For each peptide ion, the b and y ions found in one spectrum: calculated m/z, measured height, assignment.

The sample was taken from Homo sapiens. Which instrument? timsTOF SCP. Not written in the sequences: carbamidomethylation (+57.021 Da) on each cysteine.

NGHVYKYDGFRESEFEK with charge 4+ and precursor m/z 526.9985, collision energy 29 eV
picco 276.155: 35.4 y2
picco 309.131: 36.9 b3
picco 408.199: 37.4 b4
picco 423.224: 14.4 y3
picco 536.259: 26.7 y8^2
picco 564.770: 66.7 y9^2
picco 571.262: 76.4 b5
picco 622.283: 45.6 y10^2
picco 703.815: 52.3 y11^2
picco 767.862: 69.7 y12^2
picco 768.341: 11.3 y6
picco 841.882: 100.0 b14^2
picco 849.394: 25.6 y13^2

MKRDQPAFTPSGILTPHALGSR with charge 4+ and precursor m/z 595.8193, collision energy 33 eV
picco 262.151: 31.2 y2
picco 414.213: 51.5 b7^2
picco 432.257: 44.9 y4
picco 476.272: 94.2 y9^2
picco 503.294: 100.0 y5
picco 531.271: 59.4 b4
picco 538.271: 60.2 b9^2
picco 561.325: 47.8 y11^2
picco 640.353: 37.0 y6
picco 653.367: 73.2 y13^2
picco 659.329: 26.1 b5
picco 703.891: 53.6 y14^2
picco 737.405: 43.5 y7
picco 827.419: 61.6 b7
picco 838.453: 58.0 y8
picco 951.537: 36.2 y9
picco 1075.535: 63.0 b9
picco 1121.643: 31.2 y11

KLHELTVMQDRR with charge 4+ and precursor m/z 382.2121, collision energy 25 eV
picco 331.220: 48.8 y2
picco 402.711: 35.6 y6^2
picco 453.235: 75.6 y7^2
picco 508.288: 30.2 b4
picco 509.777: 100.0 y8^2
picco 574.298: 53.7 y9^2
picco 574.306: 35.6 y4
picco 676.361: 25.4 b11^2
picco 705.346: 50.7 y5
picco 905.462: 4.4 y7
picco 1018.546: 30.7 y8

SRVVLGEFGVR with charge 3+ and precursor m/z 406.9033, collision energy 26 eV
picco 244.140: 41.3 b2
picco 331.209: 57.3 y3
picco 389.216: 100.0 y7^2
picco 442.277: 84.0 b4
picco 478.277: 54.7 y4
picco 555.361: 44.0 b5
picco 607.320: 14.0 y5
picco 612.383: 35.3 b6
picco 664.341: 13.3 y6
picco 741.425: 40.7 b7
picco 876.494: 31.3 y8

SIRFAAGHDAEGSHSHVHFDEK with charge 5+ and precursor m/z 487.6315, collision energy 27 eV
picco 276.155: 50.3 y2
picco 323.687: 12.7 b6^2
picco 338.158: 79.8 y5^2
picco 357.224: 32.4 b3
picco 391.182: 30.6 y3
picco 420.727: 78.0 b8^2
picco 456.222: 80.4 y7^2
picco 478.241: 61.3 b9^2
picco 504.293: 19.7 b4
picco 513.759: 82.7 b10^2
picco 538.251: 60.7 y4
picco 568.268: 63.6 y9^2
picco 575.330: 83.8 b5
picco 578.281: 57.8 b11^2
picco 606.791: 5.2 b12^2
picco 640.294: 68.8 y11^2
picco 646.367: 100.0 b6
picco 650.307: 65.9 b13^2
picco 675.310: 41.0 y5
picco 703.389: 76.3 b7
picco 704.816: 60.7 y12^2
picco 740.334: 73.4 y13^2
picco 774.378: 25.4 y6
picco 797.848: 47.4 y14^2
picco 830.882: 77.4 b16^2
picco 840.448: 54.3 b8
picco 911.437: 24.9 y7

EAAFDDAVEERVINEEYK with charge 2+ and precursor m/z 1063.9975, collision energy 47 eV
picco 310.176: 69.6 y2
picco 439.219: 71.7 y3
picco 682.304: 97.8 y5
picco 819.352: 88.0 b8
picco 1077.437: 100.0 b10

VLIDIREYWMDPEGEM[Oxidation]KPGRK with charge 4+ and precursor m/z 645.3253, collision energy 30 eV
picco 420.253: 100.0 b7^2
picco 457.288: 33.0 y4
picco 572.793: 86.3 y10^2
picco 695.826: 81.3 y12^2
picco 710.456: 5.5 b6
picco 861.461: 54.9 y7